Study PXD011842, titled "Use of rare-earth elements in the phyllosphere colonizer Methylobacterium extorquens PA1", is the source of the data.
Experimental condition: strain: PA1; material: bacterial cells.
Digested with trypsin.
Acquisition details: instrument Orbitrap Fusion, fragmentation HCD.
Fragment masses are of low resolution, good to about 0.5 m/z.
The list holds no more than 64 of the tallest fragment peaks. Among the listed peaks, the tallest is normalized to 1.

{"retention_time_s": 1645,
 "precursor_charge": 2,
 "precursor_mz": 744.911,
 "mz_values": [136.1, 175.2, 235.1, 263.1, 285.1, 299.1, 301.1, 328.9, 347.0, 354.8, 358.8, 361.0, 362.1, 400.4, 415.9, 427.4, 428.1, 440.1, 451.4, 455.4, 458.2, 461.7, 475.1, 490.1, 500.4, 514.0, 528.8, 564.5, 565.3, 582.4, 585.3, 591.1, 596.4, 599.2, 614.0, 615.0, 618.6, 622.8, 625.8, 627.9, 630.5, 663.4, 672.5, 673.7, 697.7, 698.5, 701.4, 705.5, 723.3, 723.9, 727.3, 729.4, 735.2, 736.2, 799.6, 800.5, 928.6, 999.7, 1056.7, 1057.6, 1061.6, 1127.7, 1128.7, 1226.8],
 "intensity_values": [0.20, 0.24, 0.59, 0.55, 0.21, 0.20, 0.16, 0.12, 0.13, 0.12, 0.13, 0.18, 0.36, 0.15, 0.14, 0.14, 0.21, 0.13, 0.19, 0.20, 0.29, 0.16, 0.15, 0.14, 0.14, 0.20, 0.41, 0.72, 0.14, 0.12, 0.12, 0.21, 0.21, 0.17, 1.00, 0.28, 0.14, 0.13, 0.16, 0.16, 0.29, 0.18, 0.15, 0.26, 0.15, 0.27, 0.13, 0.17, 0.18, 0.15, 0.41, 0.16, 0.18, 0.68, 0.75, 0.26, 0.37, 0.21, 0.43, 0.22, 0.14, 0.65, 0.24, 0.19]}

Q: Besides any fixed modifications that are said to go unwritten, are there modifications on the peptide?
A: No, none.

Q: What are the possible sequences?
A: YVVAGAEPVKQATR
Estimated probability: 99%
Competing matches: none close

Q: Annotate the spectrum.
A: 614.0 is y12^2; 799.6 is y7; 564.5 is y11^2; 736.2 is p-18^2; 1127.7 is y11; 235.1 is a2; 263.1 is b2; 1056.7 is y10; 528.8 is y10^2; 928.6 is y8; 362.1 is b3; 800.5 is y7+i; 1128.7 is y11+i; 175.2 is y1; 1057.6 is y10+i; 999.7 is y9; 1226.8 is y12; 663.4 is y13^2; 400.4 is y7^2; 672.5 is b7-18; 500.4 is y9^2

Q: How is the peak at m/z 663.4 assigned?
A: m/z 663.4, ion y13^2, the last 13 residues (VVAGAEPVKQATR), charge 2+.

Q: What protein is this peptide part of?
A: Putative bifunctional protein (Aas-like): 2-acylglycerophosphoethanolamine acyltransferase and Acyl-acyl carrier protein synthetase (TK0001_4507, A0A2N9AUV6), residues 909 to 922; it is shared, with other genes numbering 2.

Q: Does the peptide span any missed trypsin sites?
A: Cleavage was missed after K10, for a total of 1.

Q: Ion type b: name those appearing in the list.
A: b2 and b3.